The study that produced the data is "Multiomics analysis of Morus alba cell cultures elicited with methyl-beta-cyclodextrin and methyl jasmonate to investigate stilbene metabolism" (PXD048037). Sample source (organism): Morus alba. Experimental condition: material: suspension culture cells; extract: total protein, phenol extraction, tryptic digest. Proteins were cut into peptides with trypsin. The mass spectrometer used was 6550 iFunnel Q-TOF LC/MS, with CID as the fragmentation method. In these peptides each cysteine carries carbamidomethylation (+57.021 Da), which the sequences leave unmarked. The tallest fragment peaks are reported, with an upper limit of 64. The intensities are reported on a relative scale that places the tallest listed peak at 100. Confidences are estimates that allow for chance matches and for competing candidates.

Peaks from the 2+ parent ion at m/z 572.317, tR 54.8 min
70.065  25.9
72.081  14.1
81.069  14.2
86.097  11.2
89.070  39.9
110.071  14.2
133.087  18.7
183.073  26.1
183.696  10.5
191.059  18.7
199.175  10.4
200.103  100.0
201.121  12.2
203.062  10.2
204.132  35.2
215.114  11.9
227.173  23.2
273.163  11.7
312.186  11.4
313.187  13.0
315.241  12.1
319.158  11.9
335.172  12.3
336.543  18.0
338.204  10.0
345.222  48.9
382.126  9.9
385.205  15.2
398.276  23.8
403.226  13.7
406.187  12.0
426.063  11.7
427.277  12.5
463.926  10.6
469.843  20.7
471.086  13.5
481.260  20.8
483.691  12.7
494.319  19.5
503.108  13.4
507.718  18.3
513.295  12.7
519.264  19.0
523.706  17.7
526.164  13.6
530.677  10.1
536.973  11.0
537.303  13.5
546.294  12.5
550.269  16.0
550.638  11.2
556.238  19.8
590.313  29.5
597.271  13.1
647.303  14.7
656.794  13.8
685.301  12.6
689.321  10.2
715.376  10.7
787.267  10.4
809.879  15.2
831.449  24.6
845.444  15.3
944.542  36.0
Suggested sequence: AQLLQALSDGK
Match probability: 90%
Modifications: none
Chemical formula: C49H86N14O17
Calculated monoisotopic mass: 1142.6295 Da
Bond coverage: 6 of 10
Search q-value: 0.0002
Protein: 65-kDa microtubule-associated protein 1 (L484_012448, W9R8X5)
Residues: 161-171
Neutral mass: 1142.619 Da
Fragment matches: 200.10 [b2] | 944.54 [y9] | 204.13 [y2] | 590.31 [y6] | 183.07 [b2-NH3] | 831.45 [y8] | 537.30 [b5-NH3] | 313.19 [b3] | 406.19 [y4] | 319.16 [y3] | 86.10 [imm(L/I)]